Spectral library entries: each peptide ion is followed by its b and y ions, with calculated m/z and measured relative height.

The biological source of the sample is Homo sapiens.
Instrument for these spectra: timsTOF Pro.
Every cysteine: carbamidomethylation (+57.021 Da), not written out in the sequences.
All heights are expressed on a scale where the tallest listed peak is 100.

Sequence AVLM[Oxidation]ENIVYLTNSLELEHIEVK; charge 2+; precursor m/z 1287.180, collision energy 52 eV
m/z = 246.1812 h = 27 label = y2
m/z = 375.2238 h = 93 label = y3
m/z = 431.2323 h = 11 label = b4
m/z = 488.3079 h = 61 label = y4
m/z = 560.2748 h = 36 label = b5
m/z = 625.3668 h = 51 label = y5
m/z = 674.3178 h = 51 label = b6
m/z = 754.4094 h = 46 label = y6
m/z = 787.4019 h = 100 label = b7
m/z = 867.4935 h = 58 label = y7
m/z = 886.4703 h = 69 label = b8
m/z = 996.5360 h = 48 label = y8
m/z = 1049.5336 h = 55 label = b9
m/z = 1109.6201 h = 28 label = y9
m/z = 1162.6177 h = 38 label = b10
m/z = 1196.6521 h = 48 label = y10
m/z = 1310.6951 h = 11 label = y11
m/z = 1411.7427 h = 53 label = y12
m/z = 1464.7402 h = 23 label = b13
m/z = 1524.8268 h = 44 label = y13

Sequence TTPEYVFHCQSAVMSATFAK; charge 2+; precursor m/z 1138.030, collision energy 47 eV
m/z = 466.2660 h = 95 label = y4
m/z = 537.3031 h = 11 label = y5
m/z = 592.2613 h = 56 label = b5
m/z = 624.3351 h = 100 label = y6
m/z = 691.3297 h = 49 label = b6
m/z = 755.3756 h = 33 label = y7
m/z = 838.3981 h = 12 label = b7
m/z = 854.4440 h = 64 label = y8
m/z = 925.4811 h = 76 label = y9
m/z = 1012.5132 h = 46 label = y10
m/z = 1140.5718 h = 48 label = y11
m/z = 1437.6614 h = 13 label = y13
m/z = 1584.7297 h = 44 label = y14

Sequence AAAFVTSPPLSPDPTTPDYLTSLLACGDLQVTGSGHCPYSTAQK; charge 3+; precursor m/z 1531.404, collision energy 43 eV
m/z = 460.2554 h = 100 label = b5
m/z = 561.3031 h = 58 label = b6
m/z = 648.3351 h = 93 label = b7
m/z = 953.4416 h = 70 label = y18 2+
m/z = 954.4349 h = 13 label = y8
m/z = 955.5247 h = 61 label = b10
m/z = 1033.4569 h = 54 label = y19 2+
m/z = 1042.5568 h = 70 label = b11
m/z = 1091.4939 h = 57 label = y9
m/z = 1125.5176 h = 64 label = y21 2+
m/z = 1254.6365 h = 47 label = b13

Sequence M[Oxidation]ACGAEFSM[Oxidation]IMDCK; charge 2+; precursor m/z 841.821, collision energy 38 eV
m/z = 219.0798 h = 71 label = b2
m/z = 307.1435 h = 84 label = y2
m/z = 379.1104 h = 62 label = b3
m/z = 422.1704 h = 85 label = y3
m/z = 436.1319 h = 55 label = b4
m/z = 507.1690 h = 100 label = b5
m/z = 553.2109 h = 39 label = y4
m/z = 636.2116 h = 76 label = b6
m/z = 666.2949 h = 50 label = y5
m/z = 783.2800 h = 28 label = b7
m/z = 813.3303 h = 25 label = y6
m/z = 870.3121 h = 32 label = b8
m/z = 900.3624 h = 72 label = y7
m/z = 1017.3475 h = 18 label = b9
m/z = 1047.4308 h = 6 label = y8
m/z = 1130.4315 h = 18 label = b10
m/z = 1176.4734 h = 13 label = y9
m/z = 1247.5105 h = 31 label = y10
m/z = 1261.4720 h = 33 label = b11
m/z = 1304.5320 h = 25 label = y11
m/z = 1464.5626 h = 32 label = y12

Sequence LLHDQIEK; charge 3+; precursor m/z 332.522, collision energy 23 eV
m/z = 240.1343 h = 62 label = b4 2+
m/z = 276.1554 h = 57 label = y2
m/z = 364.2343 h = 66 label = b3
m/z = 385.1956 h = 67 label = y6 2+
m/z = 389.2395 h = 56 label = y3
m/z = 479.2613 h = 24 label = b4
m/z = 517.2980 h = 65 label = y4
m/z = 607.3198 h = 37 label = b5
m/z = 632.3250 h = 56 label = y5
m/z = 769.3839 h = 100 label = y6

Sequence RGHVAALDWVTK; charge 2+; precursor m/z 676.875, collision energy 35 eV
m/z = 248.1605 h = 60 label = y2
m/z = 347.2289 h = 45 label = y3
m/z = 521.2943 h = 48 label = b5
m/z = 533.3082 h = 60 label = y4
m/z = 592.3314 h = 60 label = b6
m/z = 705.4155 h = 62 label = b7
m/z = 761.4192 h = 11 label = y6
m/z = 820.4424 h = 100 label = b8
m/z = 832.4564 h = 62 label = y7
m/z = 1006.5217 h = 29 label = b9
m/z = 1105.5901 h = 53 label = b10
m/z = 1139.6207 h = 31 label = y10

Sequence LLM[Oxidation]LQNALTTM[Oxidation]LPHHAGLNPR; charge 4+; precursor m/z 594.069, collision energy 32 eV
m/z = 272.1717 h = 52 label = y2
m/z = 374.2108 h = 62 label = b3
m/z = 382.7117 h = 80 label = y7 2+
m/z = 487.2949 h = 29 label = b4
m/z = 499.2987 h = 74 label = y4
m/z = 499.7676 h = 56 label = y9 2+
m/z = 556.3202 h = 27 label = y5
m/z = 615.3535 h = 65 label = b5
m/z = 627.3573 h = 76 label = y6
m/z = 629.8273 h = 100 label = y11 2+
m/z = 680.3511 h = 40 label = y12 2+
m/z = 730.8750 h = 81 label = y13 2+
m/z = 764.4162 h = 46 label = y7
m/z = 800.4335 h = 24 label = b7
m/z = 901.4751 h = 45 label = y8
m/z = 998.5279 h = 23 label = y9
m/z = 1111.6119 h = 67 label = y10

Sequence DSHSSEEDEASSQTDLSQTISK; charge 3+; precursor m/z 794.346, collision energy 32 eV
m/z = 234.1448 h = 30 label = y2
m/z = 322.1195 h = 35 label = b6 2+
m/z = 340.1252 h = 15 label = b3
m/z = 347.2289 h = 19 label = y3
m/z = 427.1572 h = 21 label = b4
m/z = 444.1543 h = 24 label = b8 2+
m/z = 448.2766 h = 37 label = y4
m/z = 496.7666 h = 19 label = y9 2+
m/z = 508.6756 h = 36 label = b9 2+
m/z = 514.1892 h = 10 label = b5
m/z = 544.1942 h = 37 label = b10 2+
m/z = 560.7958 h = 41 label = y10 2+
m/z = 576.3351 h = 22 label = y5
m/z = 587.7102 h = 43 label = b11 2+
m/z = 604.3119 h = 71 label = y11 2+
m/z = 631.2262 h = 28 label = b12 2+
m/z = 643.2318 h = 44 label = b6
m/z = 647.8279 h = 38 label = y12 2+
m/z = 663.3672 h = 100 label = y6
m/z = 683.3464 h = 25 label = y13 2+
m/z = 695.2555 h = 29 label = b13 2+
m/z = 745.7793 h = 28 label = b14 2+
m/z = 747.8677 h = 10 label = y14 2+
m/z = 772.2744 h = 27 label = b7
m/z = 776.4512 h = 11 label = y7
m/z = 803.2928 h = 45 label = b15 2+
m/z = 805.3812 h = 25 label = y15 2+
m/z = 859.8348 h = 24 label = b16 2+
m/z = 887.3013 h = 11 label = b8
m/z = 891.4782 h = 36 label = y8
m/z = 903.3508 h = 17 label = b17 2+
m/z = 992.5259 h = 47 label = y9
m/z = 1016.3439 h = 18 label = b9
m/z = 1017.9040 h = 37 label = b19 2+
m/z = 1074.4460 h = 17 label = b20 2+
m/z = 1087.3811 h = 33 label = b10
m/z = 1120.5845 h = 18 label = y10
m/z = 1174.4131 h = 19 label = b11
m/z = 1207.6165 h = 23 label = y11
m/z = 1261.4451 h = 19 label = b12
m/z = 1294.6486 h = 14 label = y12
m/z = 1605.5782 h = 17 label = b15

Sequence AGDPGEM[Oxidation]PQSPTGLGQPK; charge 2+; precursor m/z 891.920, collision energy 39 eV
m/z = 244.0928 h = 11 label = b3
m/z = 244.1656 h = 84 label = y2
m/z = 341.1456 h = 41 label = b4
m/z = 398.1670 h = 13 label = b5
m/z = 429.2456 h = 69 label = y4
m/z = 527.2096 h = 36 label = b6
m/z = 542.3297 h = 48 label = y5
m/z = 599.3511 h = 48 label = y6
m/z = 674.2450 h = 100 label = b7
m/z = 797.4516 h = 33 label = y8
m/z = 884.4836 h = 36 label = y9
m/z = 899.3564 h = 10 label = b9
m/z = 986.3884 h = 32 label = b10
m/z = 1083.4412 h = 30 label = b11
m/z = 1109.5950 h = 24 label = y11
m/z = 1241.5103 h = 10 label = b13
m/z = 1256.6304 h = 45 label = y12

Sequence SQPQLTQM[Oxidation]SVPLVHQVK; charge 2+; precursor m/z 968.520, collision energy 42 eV
m/z = 441.2092 h = 77 label = b4
m/z = 511.2987 h = 16 label = y4
m/z = 554.2933 h = 92 label = b5
m/z = 610.3671 h = 100 label = y5
m/z = 820.5040 h = 49 label = y7
m/z = 930.4349 h = 16 label = b8

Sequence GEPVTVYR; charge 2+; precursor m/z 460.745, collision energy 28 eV
m/z = 338.1823 h = 7 label = y2
m/z = 437.2507 h = 34 label = y3
m/z = 484.2402 h = 25 label = b5
m/z = 538.2984 h = 100 label = y4
m/z = 583.3086 h = 18 label = b6
m/z = 746.3719 h = 14 label = b7

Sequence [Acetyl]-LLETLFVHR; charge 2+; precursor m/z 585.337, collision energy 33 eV
m/z = 269.1860 h = 17 label = b2
m/z = 312.1779 h = 23 label = y2
m/z = 398.2286 h = 33 label = b3
m/z = 411.2463 h = 21 label = y3
m/z = 499.2762 h = 19 label = b4
m/z = 558.3147 h = 52 label = y4
m/z = 612.3603 h = 12 label = b5
m/z = 671.3987 h = 22 label = y5
m/z = 759.4287 h = 4 label = b6
m/z = 772.4464 h = 100 label = y6
m/z = 901.4890 h = 67 label = y7
m/z = 1014.5731 h = 15 label = y8

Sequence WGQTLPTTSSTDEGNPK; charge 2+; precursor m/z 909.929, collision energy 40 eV
m/z = 244.1656 h = 72 label = y2
m/z = 372.1666 h = 55 label = b3
m/z = 415.2299 h = 14 label = y4
m/z = 473.2143 h = 61 label = b4
m/z = 544.2725 h = 59 label = y5
m/z = 586.2984 h = 100 label = b5
m/z = 659.2995 h = 50 label = y6
m/z = 683.3511 h = 29 label = b6
m/z = 784.3988 h = 7 label = b7
m/z = 847.3792 h = 26 label = y8
m/z = 885.4465 h = 15 label = b8
m/z = 934.4113 h = 15 label = y9
m/z = 1035.4589 h = 8 label = y10
m/z = 1136.5066 h = 24 label = y11
m/z = 1233.5593 h = 50 label = y12
m/z = 1275.5852 h = 28 label = b12
m/z = 1346.6434 h = 14 label = y13
m/z = 1447.6910 h = 15 label = y14
m/z = 1575.7496 h = 8 label = y15
m/z = 1632.7711 h = 18 label = y16

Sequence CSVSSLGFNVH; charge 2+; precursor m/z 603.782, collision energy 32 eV
m/z = 248.0699 h = 65 label = b2
m/z = 255.1452 h = 11 label = y2
m/z = 347.1384 h = 22 label = b3
m/z = 369.1881 h = 47 label = y3
m/z = 434.1704 h = 24 label = b4
m/z = 516.2565 h = 22 label = y4
m/z = 573.2780 h = 58 label = y5
m/z = 686.3621 h = 66 label = y6
m/z = 691.3079 h = 22 label = b7
m/z = 773.3940 h = 100 label = y7
m/z = 860.4261 h = 74 label = y8
m/z = 959.4945 h = 33 label = y9
m/z = 1046.5265 h = 24 label = y10